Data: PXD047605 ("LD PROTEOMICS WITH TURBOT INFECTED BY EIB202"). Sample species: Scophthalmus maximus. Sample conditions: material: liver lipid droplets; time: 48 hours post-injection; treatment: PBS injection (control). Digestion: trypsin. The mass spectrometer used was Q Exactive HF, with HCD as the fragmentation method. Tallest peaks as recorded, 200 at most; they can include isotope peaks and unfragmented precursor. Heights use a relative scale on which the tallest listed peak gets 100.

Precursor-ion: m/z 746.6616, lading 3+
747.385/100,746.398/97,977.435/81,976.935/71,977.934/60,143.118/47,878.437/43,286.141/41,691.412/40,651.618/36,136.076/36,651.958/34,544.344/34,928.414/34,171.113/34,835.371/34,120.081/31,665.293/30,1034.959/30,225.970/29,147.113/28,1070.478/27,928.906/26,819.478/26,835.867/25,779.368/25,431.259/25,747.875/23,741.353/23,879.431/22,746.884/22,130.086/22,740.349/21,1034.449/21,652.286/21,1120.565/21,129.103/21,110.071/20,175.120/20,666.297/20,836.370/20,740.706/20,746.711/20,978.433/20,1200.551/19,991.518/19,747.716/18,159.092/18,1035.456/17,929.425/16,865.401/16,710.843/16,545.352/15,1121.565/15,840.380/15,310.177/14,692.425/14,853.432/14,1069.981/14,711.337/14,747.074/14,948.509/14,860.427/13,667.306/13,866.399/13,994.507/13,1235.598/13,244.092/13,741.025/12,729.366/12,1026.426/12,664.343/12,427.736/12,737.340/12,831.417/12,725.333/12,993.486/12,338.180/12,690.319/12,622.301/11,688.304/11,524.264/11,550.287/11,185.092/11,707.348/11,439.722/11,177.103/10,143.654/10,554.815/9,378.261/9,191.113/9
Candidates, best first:
#1 VADPWGGSHMMESLTDDVYK (90%)
Calculated monoisotopic mass: 2236.9769 Da | Precursor mass error: -6.2 ppm | Bond coverage: 9 of 19 | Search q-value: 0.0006 | Observed mass: 2236.963 Da
Peak assignments: [(110.071, "Imm-H"), (129.103, "y(1)-H2O"), (130.086, "y(1)-NH3"), (136.076, "Imm-Y"), (143.118, "a(2)"), (147.113, "y(1)"), (159.092, "Imm-W"), (171.113, "b(2)"), (286.141, "b(3)"), (310.177, "y(2)"), (740.349, "y(6)"), (835.371, "y(15)²⁺"), (835.867, "y(15)²⁺ 13C"), (836.370, "y(15)²⁺ 13C2"), (853.432, "y(7)"), (928.414, "y(16)²⁺"), (976.935, "y(17)²⁺"), (977.435, "y(17)²⁺ 13C"), (977.934, "y(17)²⁺ 13C2"), (978.433, "y(17)²⁺ 13C3"), (1034.449, "y(18)²⁺"), (1034.959, "y(18)²⁺ 13C"), (1035.456, "y(18)²⁺ 13C2"), (1200.551, "y(10)")]